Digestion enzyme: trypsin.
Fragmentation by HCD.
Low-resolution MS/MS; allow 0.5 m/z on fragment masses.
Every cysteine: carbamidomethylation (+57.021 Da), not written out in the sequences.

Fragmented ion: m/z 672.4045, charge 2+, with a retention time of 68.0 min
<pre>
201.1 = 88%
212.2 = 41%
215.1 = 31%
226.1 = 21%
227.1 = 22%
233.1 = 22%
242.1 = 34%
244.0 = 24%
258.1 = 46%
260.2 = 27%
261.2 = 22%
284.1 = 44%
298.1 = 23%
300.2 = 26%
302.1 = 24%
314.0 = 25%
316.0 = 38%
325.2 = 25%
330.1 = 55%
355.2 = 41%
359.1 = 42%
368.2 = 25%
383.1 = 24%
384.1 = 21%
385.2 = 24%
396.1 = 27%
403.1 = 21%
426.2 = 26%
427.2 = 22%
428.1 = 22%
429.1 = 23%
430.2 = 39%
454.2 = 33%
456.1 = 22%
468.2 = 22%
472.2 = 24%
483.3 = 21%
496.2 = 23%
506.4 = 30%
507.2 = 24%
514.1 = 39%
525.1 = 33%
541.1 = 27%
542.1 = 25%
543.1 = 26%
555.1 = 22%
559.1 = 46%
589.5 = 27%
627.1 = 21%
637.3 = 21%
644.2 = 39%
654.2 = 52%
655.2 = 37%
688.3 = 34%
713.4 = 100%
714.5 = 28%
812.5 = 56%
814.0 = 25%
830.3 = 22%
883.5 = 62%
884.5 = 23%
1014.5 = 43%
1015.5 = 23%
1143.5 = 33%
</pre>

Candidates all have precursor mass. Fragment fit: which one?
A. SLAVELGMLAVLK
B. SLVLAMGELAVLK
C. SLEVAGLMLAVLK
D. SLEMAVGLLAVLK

D - SLEMAVGLLAVLK. Matches (b and y ions) = 6 for A, 7 for B, 9 for C and 12 for D.

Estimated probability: 0.99
Labelled peaks: 201.1 -> b2 | 242.1 -> y2-18 | 260.2 -> y2 | 302.1 -> a3 | 330.1 -> b3 | 359.1 -> y3 | 430.2 -> y4 | 514.1 -> b5-18 | 543.1 -> y5 | 688.3 -> b7 | 713.4 -> y7 | 714.5 -> y7 isotope | 812.5 -> y8 | 883.5 -> y9 | 884.5 -> y9 isotope | 1014.5 -> y10 | 1015.5 -> y10 isotope | 1143.5 -> y11